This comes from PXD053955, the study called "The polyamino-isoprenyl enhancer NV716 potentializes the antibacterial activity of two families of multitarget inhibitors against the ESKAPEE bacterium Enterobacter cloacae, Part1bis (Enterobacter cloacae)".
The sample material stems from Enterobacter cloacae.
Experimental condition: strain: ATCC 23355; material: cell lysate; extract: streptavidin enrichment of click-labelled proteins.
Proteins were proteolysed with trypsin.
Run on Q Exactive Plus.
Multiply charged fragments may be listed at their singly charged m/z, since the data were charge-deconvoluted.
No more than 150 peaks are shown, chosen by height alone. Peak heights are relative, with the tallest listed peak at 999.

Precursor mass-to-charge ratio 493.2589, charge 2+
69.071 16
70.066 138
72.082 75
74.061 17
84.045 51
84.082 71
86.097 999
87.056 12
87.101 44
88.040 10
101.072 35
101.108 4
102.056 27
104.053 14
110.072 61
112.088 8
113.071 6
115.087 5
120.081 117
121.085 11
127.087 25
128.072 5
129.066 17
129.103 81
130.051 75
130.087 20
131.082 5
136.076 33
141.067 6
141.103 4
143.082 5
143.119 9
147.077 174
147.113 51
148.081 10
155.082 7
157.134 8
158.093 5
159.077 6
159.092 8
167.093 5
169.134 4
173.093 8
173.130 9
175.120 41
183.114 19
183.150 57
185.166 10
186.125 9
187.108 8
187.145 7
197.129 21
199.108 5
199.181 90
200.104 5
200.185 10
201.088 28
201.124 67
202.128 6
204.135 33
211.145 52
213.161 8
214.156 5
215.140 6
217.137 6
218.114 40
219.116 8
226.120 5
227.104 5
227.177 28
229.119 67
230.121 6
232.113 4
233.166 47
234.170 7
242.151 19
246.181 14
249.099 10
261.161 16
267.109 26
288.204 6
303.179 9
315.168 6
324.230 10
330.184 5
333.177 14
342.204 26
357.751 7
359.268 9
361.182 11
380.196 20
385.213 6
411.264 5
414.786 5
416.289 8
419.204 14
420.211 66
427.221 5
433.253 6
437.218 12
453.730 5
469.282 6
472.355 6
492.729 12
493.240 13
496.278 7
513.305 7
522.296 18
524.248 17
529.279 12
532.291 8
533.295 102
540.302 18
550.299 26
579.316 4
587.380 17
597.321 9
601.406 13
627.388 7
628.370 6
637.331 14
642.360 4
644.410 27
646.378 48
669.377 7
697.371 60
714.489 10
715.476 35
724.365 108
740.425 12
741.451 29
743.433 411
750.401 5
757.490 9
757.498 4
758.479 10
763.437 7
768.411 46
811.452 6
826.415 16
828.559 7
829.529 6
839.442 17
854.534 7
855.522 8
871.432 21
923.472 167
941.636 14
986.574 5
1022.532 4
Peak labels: 147.077 -> y1+ +Q | 218.114 -> y2+ +A | 267.109 -> b2+ +EH | 380.196 -> b3+ +L | 437.218 -> b4+ +G | 550.299 -> b5+ +L | 697.371 -> b6+ +F | 768.411 -> b7+ +A | 839.442 -> b8+ +A | 129.066 -> y1-H2O+ | 130.051 -> y1-NH3+ | 200.104 -> y2-H2O+ | 201.088 -> y2-NH3+ | 249.099 -> b2-H2O+ | 419.204 -> b4-H2O+ | 532.291 -> b5-H2O+ | 750.401 -> b7-H2O+ | 102.056 -> a1+ | 669.377 -> a6+ | 811.452 -> a8+ | 115.087 -> internal AA-CO | 143.082 -> internal AA | 233.166 -> internal LF-CO | 261.161 -> internal LF | 84.045 -> E-H2O immonium | 86.097 -> L/I immonium | 101.072 -> Q immonium | 110.072 -> H immonium | 120.081 -> F immonium | 87.101 -> L/I immonium isotope | 121.085 -> F immonium isotope | 148.081 -> y1+ isotope | 219.116 -> y2+ isotope | 234.170 -> internal LF-CO isotope
Assignment: EHLGLFAAQ (confidence 0.90) / HELGLFAAQ (confidence 0.10)
The peaks leave doubt about the order of one residue pair.
Calculated mass: 984.5029 Da
Measured neutral mass: 984.503 Da